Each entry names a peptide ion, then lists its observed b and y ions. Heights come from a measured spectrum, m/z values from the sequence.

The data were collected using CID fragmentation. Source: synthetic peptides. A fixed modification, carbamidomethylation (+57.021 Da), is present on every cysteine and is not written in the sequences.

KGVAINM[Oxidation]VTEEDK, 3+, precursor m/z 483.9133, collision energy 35
* (147.113,1.3) y1
* (186.124,0.4) b2
* (196.095,0.2) y3(2+)
* (235.160,1.0) b5(2+)
* (260.616,2.2) y4(2+)
* (262.140,7.5) y2
* (285.192,2.7) b3
* (292.182,3.0) b6(2+)
* (311.140,18.3) y5(2+)
* (356.229,8.3) b4
* (360.674,8.4) y6(2+)
* (365.699,73.1) b7(2+)
* (391.182,6.2) y3
* (415.234,53.1) b8(2+)
* (434.192,15.3) y7(2+)
* (465.758,40.6) b9(2+)
* (469.313,27.6) b5
* (491.213,10.9) y8(2+)
* (520.225,23.0) y4
* (530.279,3.6) b10(2+)
* (547.755,2.7) y9(2+)
* (583.274,18.1) y10(2+)
* (583.356,18.1) b6
* (594.800,6.5) b11(2+)
* (621.273,100.0) y5
* (632.808,1.1) y11(2+)
* (652.314,13.2) b12(2+)
* (661.319,3.9) y12(2+)
* (720.341,28.7) y6
* (730.392,20.5) b7
* (829.460,5.1) b8
* (867.376,2.2) y7
* (930.508,0.7) b9
* (981.419,0.3) y8

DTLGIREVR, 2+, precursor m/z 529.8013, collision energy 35
* (175.119,5.3) y1
* (217.082,0.9) b2
* (274.187,50.3) y2
* (280.169,0.2) y4(2+)
* (328.690,0.1) b6(2+)
* (330.166,0.3) b3
* (336.711,0.5) y5(2+)
* (365.222,1.2) y6(2+)
* (387.187,1.6) b4
* (393.211,0.1) b7(2+)
* (403.230,1.1) y3
* (421.764,2.8) y7(2+)
* (442.745,0.1) b8(2+)
* (472.288,100.0) y8(2+)
* (500.271,0.9) b5
* (559.331,0.5) y4
* (656.373,2.0) b6
* (672.415,0.2) y5
* (729.437,0.7) y6
* (785.415,58.5) b7
* (842.521,0.1) y7
* (884.484,7.3) b8

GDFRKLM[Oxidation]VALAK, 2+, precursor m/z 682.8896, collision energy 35
* (218.150,1.2) y2
* (320.124,0.1) b3
* (331.234,1.7) y3
* (359.206,0.2) b6(2+)
* (381.233,0.6) y7(2+)
* (402.271,1.3) y4
* (432.723,0.7) b7(2+)
* (445.281,0.4) y8(2+)
* (476.225,1.2) b4
* (482.258,0.9) b8(2+)
* (501.340,1.7) y5
* (517.776,2.4) b9(2+)
* (523.331,0.3) y9(2+)
* (574.318,3.2) b10(2+)
* (596.865,100.0) y10(2+)
* (604.320,2.4) b5
* (609.837,6.7) b11(2+)
* (648.375,1.3) y6
* (654.379,4.9) y11(2+)
* (717.404,1.6) b6
* (761.459,1.2) y7
* (864.440,1.3) b7
* (889.554,1.8) y8
* (963.508,1.2) b8
* (1034.545,2.6) b9
* (1045.655,0.2) y9
* (1147.629,3.1) b10
* (1192.724,0.1) y10
* (1218.666,2.7) b11

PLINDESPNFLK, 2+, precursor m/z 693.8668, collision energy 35
* (211.144,18.4) b2
* (260.197,6.9) y2
* (324.228,13.8) b3
* (353.200,0.5) y6(2+)
* (407.265,6.7) y3
* (438.271,9.1) b4
* (475.235,0.1) y8(2+)
* (521.308,2.4) y4
* (532.256,1.4) y9(2+)
* (553.298,33.0) b5
* (588.798,7.3) y10(2+)
* (618.361,35.4) y5
* (645.340,4.3) y11(2+)
* (682.341,8.6) b6
* (705.393,42.3) y6
* (769.373,7.9) b7
* (834.436,53.9) y7
* (866.425,0.8) b8
* (949.463,38.8) y8
* (980.468,8.9) b9
* (1063.505,100.0) y9
* (1127.537,9.2) b10
* (1176.589,86.8) y10
* (1240.621,9.4) b11
* (1289.674,7.2) y11

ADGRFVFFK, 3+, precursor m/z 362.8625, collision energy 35
* (147.113,0.6) y1
* (187.071,9.2) b2
* (200.601,0.2) b4(2+)
* (221.128,2.1) y3(2+)
* (244.093,0.1) b3
* (270.663,0.7) y4(2+)
* (274.135,1.0) b5(2+)
* (294.181,2.1) y2
* (323.669,5.2) b6(2+)
* (344.197,0.4) y5(2+)
* (397.203,0.5) b7(2+)
* (400.194,0.5) b4
* (422.247,0.4) y6(2+)
* (441.250,18.3) y3
* (450.758,100.0) y7(2+)
* (470.737,0.3) b8(2+)
* (508.272,36.1) y8(2+)
* (540.318,1.1) y4
* (547.262,0.6) b5
* (646.331,0.7) b6
* (687.386,0.2) y5
* (793.399,0.2) b7